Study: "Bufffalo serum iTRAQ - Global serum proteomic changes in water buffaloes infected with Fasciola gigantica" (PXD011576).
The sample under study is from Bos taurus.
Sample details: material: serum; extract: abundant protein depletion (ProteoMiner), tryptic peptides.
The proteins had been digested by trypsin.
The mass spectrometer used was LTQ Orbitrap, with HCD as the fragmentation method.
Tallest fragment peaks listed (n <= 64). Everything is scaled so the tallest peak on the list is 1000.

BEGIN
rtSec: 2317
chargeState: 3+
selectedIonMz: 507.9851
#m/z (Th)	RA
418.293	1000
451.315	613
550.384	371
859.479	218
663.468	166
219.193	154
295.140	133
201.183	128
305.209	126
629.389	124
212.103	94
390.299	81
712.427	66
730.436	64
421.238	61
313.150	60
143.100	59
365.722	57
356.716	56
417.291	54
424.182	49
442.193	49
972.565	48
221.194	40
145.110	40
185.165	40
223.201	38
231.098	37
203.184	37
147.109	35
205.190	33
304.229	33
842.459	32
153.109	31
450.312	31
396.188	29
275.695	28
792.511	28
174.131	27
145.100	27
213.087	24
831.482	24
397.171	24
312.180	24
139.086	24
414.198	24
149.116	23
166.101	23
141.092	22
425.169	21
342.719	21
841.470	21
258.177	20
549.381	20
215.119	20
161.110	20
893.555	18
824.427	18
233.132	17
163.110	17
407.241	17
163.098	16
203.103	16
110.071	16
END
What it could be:
  (+304.21)-LPNTELVK(+304.21) (prob. 0.99)
Modifications: an iTRAQ 8-plex tag on the N-terminus and an iTRAQ 8-plex tag on K8 | Chemical formula: C55[13C]14H120N16[15N]2O19 | Precursor mass error: -3.5 ppm | Protein match: Ovarian and testicular apolipoprotein N (ApoN, Q68RU0) | Position in protein: 180-187 | Species: Bos taurus | Measured neutral mass: 1520.933 Da | Order not shown by the fragments: P2-N3
Fragment ions: y1+ 451.315 | y2+ 550.384 | y2++ 275.695 | y3+ 663.468 | y4+ 792.511 | y5+ 893.555 | b1+ 418.293 | b3+ 629.389 | b4+ 730.436 | b5+ 859.479 | b6+ 972.565 | b4-H2O+ 712.427 | b5-H2O+ 841.470 | b5-NH3+ 842.459 | a1+ 390.299 | a5+ 831.482 | TE-CO internal 203.103 | PN internal 212.103 | TE-H2O internal 213.087 | TE internal 231.098 | PNT-H2O internal 295.140 | PNT internal 313.150 | PNTE internal 442.193 | whole tag 305.209